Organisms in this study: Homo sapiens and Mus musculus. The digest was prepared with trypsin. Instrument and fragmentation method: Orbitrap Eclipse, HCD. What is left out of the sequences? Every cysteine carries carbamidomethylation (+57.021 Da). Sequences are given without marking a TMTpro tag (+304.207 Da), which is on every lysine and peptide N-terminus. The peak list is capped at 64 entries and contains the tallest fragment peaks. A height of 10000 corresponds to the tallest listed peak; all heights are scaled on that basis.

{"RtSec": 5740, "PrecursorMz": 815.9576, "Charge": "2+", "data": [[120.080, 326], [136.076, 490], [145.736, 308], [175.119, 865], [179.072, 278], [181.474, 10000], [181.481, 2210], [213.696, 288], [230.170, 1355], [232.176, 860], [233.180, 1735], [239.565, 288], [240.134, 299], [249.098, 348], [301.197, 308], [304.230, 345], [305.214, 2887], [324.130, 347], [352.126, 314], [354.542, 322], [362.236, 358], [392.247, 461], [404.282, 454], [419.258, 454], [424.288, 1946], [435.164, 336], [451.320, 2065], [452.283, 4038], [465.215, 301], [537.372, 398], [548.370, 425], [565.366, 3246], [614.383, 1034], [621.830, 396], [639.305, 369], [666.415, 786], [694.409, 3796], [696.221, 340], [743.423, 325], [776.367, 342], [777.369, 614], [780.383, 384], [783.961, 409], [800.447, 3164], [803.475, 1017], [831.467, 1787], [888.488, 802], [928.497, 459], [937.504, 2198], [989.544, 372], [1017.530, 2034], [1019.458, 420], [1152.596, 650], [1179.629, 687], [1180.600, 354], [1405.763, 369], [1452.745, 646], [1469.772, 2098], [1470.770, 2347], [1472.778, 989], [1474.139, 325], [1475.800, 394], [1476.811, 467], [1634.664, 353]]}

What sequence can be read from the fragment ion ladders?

The precursor ion at m/z 815.9576 carries charge 2+, so its neutral mass is 1629.901 Da.

In the y series, reading runs from the C-terminus and begins at water plus a proton (19.018):
y1 451.320: +432.302 = K(+304.21)
y2 614.383: +163.063 = Y
y3 743.423: +129.040 = E
y4 800.447: +57.024 = G
y5 937.504: +137.057 = H
y7 1179.629: +242.125 = possibly E + L/I (order not shown)
Delta mass, final y ion to intact peptide (MH+): 451.28 = F with the terminal +304.21

The b ions, taken from the N-terminus, build up from a proton (1.007):
b1 452.283: +451.276 = F with the terminal +304.21
b2 565.366: +113.083 = L/I
b3 694.409: +129.043 = E
b4 831.467: +137.058 = H
b5 888.488: +57.021 = G
b6 1017.530: +129.042 = E
b7 1180.600: +163.070 = Y
From the end of the b ladder to the whole peptide (MH+, less water): 432.30 = K(+304.21)

So the match is FLEHGEYK, and its mass works out to 1629.901 Da. The masses do not tell L from I, so that choice is not read from the ladders.

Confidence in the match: secure, 99%
Ions assigned: 120.080 -> imm(F) | 136.076 -> imm(Y) | 305.214 -> tag ion | 324.130 -> EHG internal | 424.288 -> a1 | 451.320 -> y1 | 452.283 -> b1 | 537.372 -> a2 | 565.366 -> b2 | 614.383 -> y2 | 666.415 -> a3 | 694.409 -> b3 | 743.423 -> y3 | 800.447 -> y4 | 803.475 -> a4 | 831.467 -> b4 | 888.488 -> b5 | 937.504 -> y5 | 1017.530 -> b6 | 1152.596 -> a7 | 1179.629 -> y7 | 1180.600 -> b7